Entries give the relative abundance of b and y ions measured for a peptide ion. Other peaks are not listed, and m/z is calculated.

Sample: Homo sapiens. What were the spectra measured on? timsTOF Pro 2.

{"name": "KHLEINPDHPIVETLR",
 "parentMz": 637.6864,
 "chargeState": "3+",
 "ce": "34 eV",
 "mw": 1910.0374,
 "mz_array": [266.161,379.245,389.251,414.253,474.251,482.782,508.288,518.293,540.296,542.780,588.822,617.362,621.372,645.844,647.849,697.383,702.386,730.446,735.415,766.907,823.449,827.499,832.468,891.979,947.495,964.557,1079.584,1084.553,1176.637],
 "intensity_array": [13,24,15,39,16,39,26,44,14,16,20,43,17,21,16,14,30,26,17,43,52,100,12,22,20,18,13,19,3],
 "label": ["b2","b3","y3","y7^2","b8^2","y8^2","b4","y4","y9^2","b9^2","y10^2","y5","b5","y11^2","b11^2","b12^2","y12^2","y6","b6","y13^2","y14^2","y7","b7","y15^2","b8","y8","y9","b9","y10"]}

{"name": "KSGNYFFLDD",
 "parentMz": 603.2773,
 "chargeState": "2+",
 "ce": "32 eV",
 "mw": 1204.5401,
 "mz_array": [249.072,362.156,509.224,550.262,656.293,697.330,844.399,933.399,957.483,1072.510],
 "intensity_array": [65,88,69,100,92,79,54,48,17,34],
 "label": ["y2","y3","y4","b5","y5","b6","b7","y7","b8","b9"]}

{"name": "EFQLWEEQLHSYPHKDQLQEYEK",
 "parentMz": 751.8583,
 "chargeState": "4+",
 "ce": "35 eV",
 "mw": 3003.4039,
 "mz_array": [277.118,405.177,439.219,518.261,568.261,590.796,659.325,696.320,704.340,707.852,809.404,832.899,833.383,901.429,912.921,937.463,1022.000,1034.482,1052.490,1086.521,1151.043,1180.584,1219.082,1244.082,1317.643,1414.696],
 "intensity_array": [42,100,37,34,26,34,43,19,31,51,24,39,12,31,42,22,3,12,45,48,28,27,58,25,23,13],
 "label": ["b2","b3","y3","b4","y4","y9^2","y10^2","y5","b5","y11^2","y6","y13^2","b6","y14^2","b14^2","y7","y16^2","b16^2","y8","y17^2","y18^2","y9","b19^2","y19^2","y10","y11"]}

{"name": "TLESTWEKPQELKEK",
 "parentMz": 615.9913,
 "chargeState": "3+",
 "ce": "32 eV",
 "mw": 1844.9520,
 "mz_array": [344.182,387.721,404.250,431.214,488.243,500.295,517.334,536.769,564.817,646.377,657.856,708.380,718.341,751.896,774.436,816.417,871.488,872.959,999.583,1072.531,1128.626],
 "intensity_array": [52,61,20,44,43,52,12,46,35,41,36,38,75,56,43,100,28,40,39,23,10],
 "label": ["b3","y6^2","y3","b4","b8^2","y8^2","y4","b9^2","y9^2","y5","y10^2","y11^2","b6","y12^2","y6","y13^2","y7","y14^2","y8","b9","y9"]}

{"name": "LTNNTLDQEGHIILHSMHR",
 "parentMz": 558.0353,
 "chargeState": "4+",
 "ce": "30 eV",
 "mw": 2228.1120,
 "mz_array": [312.178,329.182,334.158,443.225,530.250,544.273,572.314,600.825,667.309,729.375,772.384,780.393,786.889,843.431,893.477,893.954,893.958,950.976,1006.561,1200.642],
 "intensity_array": [23,28,40,25,19,24,24,32,45,34,23,24,100,37,18,39,59,40,26,9],
 "label": ["y2","b3","y5^2","b4","y4","b5","y9^2","y10^2","y5","y12^2","b7","y6","y13^2","y14^2","y7","y15^2","b16^2","y16^2","y8","y10"]}

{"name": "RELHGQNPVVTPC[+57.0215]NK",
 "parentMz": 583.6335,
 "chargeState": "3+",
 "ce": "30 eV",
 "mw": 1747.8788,
 "mz_array": [361.191,399.235,418.212,421.186,457.742,466.738,516.273,518.239,536.294,593.315,619.287,718.355,721.374,835.417,914.476,1130.607],
 "intensity_array": [84,54,100,45,92,87,45,79,61,46,73,63,44,42,65,60],
 "label": ["b6^2","b3","b7^2","y3","y8^2","b8^2","b9^2","y4","b4","b5","y5","y6","b6","b7","y8","b10"]}

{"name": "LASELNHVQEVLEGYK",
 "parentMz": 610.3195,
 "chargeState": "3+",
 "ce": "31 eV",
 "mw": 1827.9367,
 "mz_array": [561.283,609.324,628.330,658.336,708.393,714.878,779.399,822.915,837.435,858.434,965.494],
 "intensity_array": [57,33,31,17,28,71,42,62,48,100,26],
 "label": ["b10^2","y5","b6","y11^2","y6","y12^2","y13^2","y14^2","y7","y15^2","y8"]}

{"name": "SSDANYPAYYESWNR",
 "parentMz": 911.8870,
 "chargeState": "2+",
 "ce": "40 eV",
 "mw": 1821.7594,
 "mz_array": [289.162,290.098,361.135,475.178,475.241,562.273,638.242,691.316,735.294,806.332,854.379,969.395,1017.442,1088.480,1132.458,1185.532,1261.501,1348.596],
 "intensity_array": [44,38,25,88,38,24,100,32,34,19,48,24,29,35,38,51,22,21],
 "label": ["y2","b3","b4","b5","y3","y4","b6","y5","b7","b8","y6","b9","y7","y8","b10","y9","b11","y10"]}

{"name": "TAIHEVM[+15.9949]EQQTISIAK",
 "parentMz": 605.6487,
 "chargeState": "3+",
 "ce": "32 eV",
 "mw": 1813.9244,
 "mz_array": [316.703,331.234,399.694,418.266,423.235,464.216,528.245,531.350,552.278,592.274,632.398,651.346,742.856,760.456,798.381,799.398,821.927,857.446,888.515,927.424,1017.557,1055.483],
 "intensity_array": [35,26,39,26,22,38,100,32,18,24,41,39,25,25,61,16,12,33,27,22,14,24],
 "label": ["y6^2","y3","b7^2","y4","b4","b8^2","b9^2","y5","b5","b10^2","y6","b6","b13^2","y7","b7","b14^2","y14^2","y15^2","y8","b8","y9","b9"]}

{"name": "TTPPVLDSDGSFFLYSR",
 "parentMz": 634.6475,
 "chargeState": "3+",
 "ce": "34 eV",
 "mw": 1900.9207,
 "mz_array": [262.151,397.208,425.214,496.277,538.298,609.361,685.367,724.388,832.435,850.420,1091.516,1178.548],
 "intensity_array": [100,59,60,87,92,69,63,32,61,78,83,34],
 "label": ["y2","b4","y3","b5","y4","b6","y5","b7","y6","y15^2","y9","y10"]}